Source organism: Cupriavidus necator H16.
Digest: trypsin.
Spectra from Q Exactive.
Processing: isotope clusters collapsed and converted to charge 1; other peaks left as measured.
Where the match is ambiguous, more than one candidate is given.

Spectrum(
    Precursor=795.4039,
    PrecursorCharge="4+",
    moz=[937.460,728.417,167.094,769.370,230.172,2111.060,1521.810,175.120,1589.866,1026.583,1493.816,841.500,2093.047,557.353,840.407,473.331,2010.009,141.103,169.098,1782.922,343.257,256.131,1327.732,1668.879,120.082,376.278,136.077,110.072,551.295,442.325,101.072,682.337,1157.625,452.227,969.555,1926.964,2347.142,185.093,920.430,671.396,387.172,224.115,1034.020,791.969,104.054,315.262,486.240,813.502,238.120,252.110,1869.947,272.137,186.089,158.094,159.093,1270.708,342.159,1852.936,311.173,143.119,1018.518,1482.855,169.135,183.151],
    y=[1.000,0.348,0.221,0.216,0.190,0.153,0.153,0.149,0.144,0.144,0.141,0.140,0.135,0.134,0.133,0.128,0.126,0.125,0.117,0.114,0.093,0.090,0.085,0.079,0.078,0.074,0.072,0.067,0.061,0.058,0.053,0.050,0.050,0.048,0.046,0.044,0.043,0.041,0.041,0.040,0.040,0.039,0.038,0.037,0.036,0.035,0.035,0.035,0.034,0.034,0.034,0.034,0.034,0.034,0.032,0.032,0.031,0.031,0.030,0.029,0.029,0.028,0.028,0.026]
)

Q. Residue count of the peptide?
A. It contains 27 residues.

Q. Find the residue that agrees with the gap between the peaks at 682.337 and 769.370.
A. Measured gap 87.033 versus residue mass 87.032: a match to serine (S).

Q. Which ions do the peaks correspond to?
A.
m/z 101.072: Imm-Q
m/z 104.054: Imm-M
m/z 110.072: Imm-H
m/z 120.082: Imm-F
m/z 136.077: Imm-Y
m/z 141.103: internal-PA-CO
m/z 158.094: y1-NH3
m/z 169.098: internal-PA
m/z 175.120: y1
m/z 186.089: internal-QG
m/z 224.115: internal-GH(+57.02)-CO
m/z 230.172: tag ion
m/z 238.120: internal-PAS-H2O
m/z 252.110: internal-GH(+57.02)
m/z 256.131: internal-PAS
m/z 272.137: y2-NH3
m/z 315.262: a1
m/z 342.159: internal-H(+57.02)F
m/z 343.257: b1
m/z 387.172: internal-PASM
m/z 442.325: b2
m/z 452.227: y3
m/z 486.240: internal-PASMV
m/z 551.295: y4
m/z 557.353: b3
m/z 671.396: b4
m/z 682.337: y5
m/z 728.417: b5
m/z 769.370: y6
m/z 813.502: a6
m/z 840.407: y7
m/z 841.500: b6
m/z 920.430: y8-NH3
m/z 937.460: y8
m/z 969.555: b7
m/z 1026.583: b8
m/z 1157.625: b9
m/z 1270.708: b10
m/z 1327.732: b11
m/z 1493.816: a12
m/z 1521.810: b12
m/z 1668.879: b13
m/z 1782.922: b14
m/z 1852.936: b15-NH3
m/z 1869.947: b15
m/z 1926.964: b16
m/z 2010.009: b17-H2O
m/z 2111.060: b18-H2O

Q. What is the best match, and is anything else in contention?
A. (+229.16)-LVDNGIQGMLGH(+57.02)FNSGTTIPASMVYNR
ID confidence: good

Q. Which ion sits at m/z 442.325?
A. mz=442.325; ion=b2; description=the first 2 residues (LV), charge 1+

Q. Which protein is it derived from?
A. ABC-type transporter, periplasmic component: HAAT family (H16_A3630, Q0K5N4), residues 97 to 123.

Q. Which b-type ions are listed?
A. b1, b2, b3, b4, b5, b6, b7, b8, b9, b10, b11, b12, b13, b14, b15 and b16.

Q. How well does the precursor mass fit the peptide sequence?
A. Theoretical m/z = 795.4048, thus error = -1.2 ppm.